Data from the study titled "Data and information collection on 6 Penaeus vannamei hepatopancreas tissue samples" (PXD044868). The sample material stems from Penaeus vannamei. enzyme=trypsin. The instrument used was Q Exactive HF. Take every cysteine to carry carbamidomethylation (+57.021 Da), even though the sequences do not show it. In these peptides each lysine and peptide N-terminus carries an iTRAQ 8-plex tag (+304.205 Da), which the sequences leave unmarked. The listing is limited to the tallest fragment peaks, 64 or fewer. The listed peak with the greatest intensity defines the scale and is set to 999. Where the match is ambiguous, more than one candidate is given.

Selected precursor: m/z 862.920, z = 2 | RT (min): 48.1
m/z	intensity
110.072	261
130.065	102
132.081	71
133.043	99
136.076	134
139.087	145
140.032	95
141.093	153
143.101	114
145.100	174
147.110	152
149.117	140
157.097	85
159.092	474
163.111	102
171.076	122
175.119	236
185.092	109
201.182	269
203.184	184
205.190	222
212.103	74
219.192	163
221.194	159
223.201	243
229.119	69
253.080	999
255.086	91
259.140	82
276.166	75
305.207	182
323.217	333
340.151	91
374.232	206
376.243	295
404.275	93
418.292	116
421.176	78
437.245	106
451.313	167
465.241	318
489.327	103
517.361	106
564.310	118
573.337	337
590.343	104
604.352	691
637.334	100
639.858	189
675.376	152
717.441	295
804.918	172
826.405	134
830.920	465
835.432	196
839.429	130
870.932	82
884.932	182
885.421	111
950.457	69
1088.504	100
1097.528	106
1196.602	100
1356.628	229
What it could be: {"CVFDFDTLM[Oxidation]TR": "strong"}
Chemical formula: C68[13C]7H117N18[15N]O23S2 | Share of listed intensity explained: 22% | Protein's organism: Penaeus vannamei | Order not shown by the fragments: F3-D4, F5-D6, T7-M9
Interpreted peaks: 133.043 (immonium C(cam)); 175.119 (y1); 259.140 (y2-NH3); 276.166 (y2); 437.245 (a1); 465.241 (b1); 564.310 (b2); 573.337 (y5-CH4SO); 637.334 (y5); 826.405 (b4); 830.920 (prec-CH4SO^2+); 835.432 (y7-CH4SO); 950.457 (y8-CH4SO); 1088.504 (b6); 1097.528 (y9-CH4SO)